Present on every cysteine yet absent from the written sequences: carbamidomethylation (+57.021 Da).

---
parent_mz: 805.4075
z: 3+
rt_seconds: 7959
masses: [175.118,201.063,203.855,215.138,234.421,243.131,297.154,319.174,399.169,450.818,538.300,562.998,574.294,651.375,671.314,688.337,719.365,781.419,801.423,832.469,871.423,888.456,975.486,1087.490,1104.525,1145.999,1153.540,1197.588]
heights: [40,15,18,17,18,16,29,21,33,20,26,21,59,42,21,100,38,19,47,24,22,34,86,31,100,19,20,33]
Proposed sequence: GAPAQLIEAMNTLESSINGNLDR
Posterior probability: 99%
PTMs: none
Formula: C100H168N30O37S
Calculated mass: 2413.1907 Da
Precursor error: +4.1 ppm
Explained intensity: 71%
Cleavages seen: 11 of 22
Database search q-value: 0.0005
Protein: Vacuolar-sorting protein BRO1 (BRO1, F4HXZ1)
Residues: 299-321
Neutral mass: 2413.201 Da
Fragment ions: 175.118: y1, 574.294: y5, 688.337: y6, 801.423: y7, 888.456: y8, 975.486: y9, 1104.525: y10, 297.154: b4, 538.300: b6, 651.375: b7, 1197.588: b12, 671.314: y6-NH3, 871.423: y8-NH3, 1087.490: y10-NH3, 215.138: int TL

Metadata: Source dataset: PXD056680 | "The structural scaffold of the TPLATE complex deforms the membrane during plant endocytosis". Species sampled: Arabidopsis thaliana. The protein sample was treated with trypsin for digestion.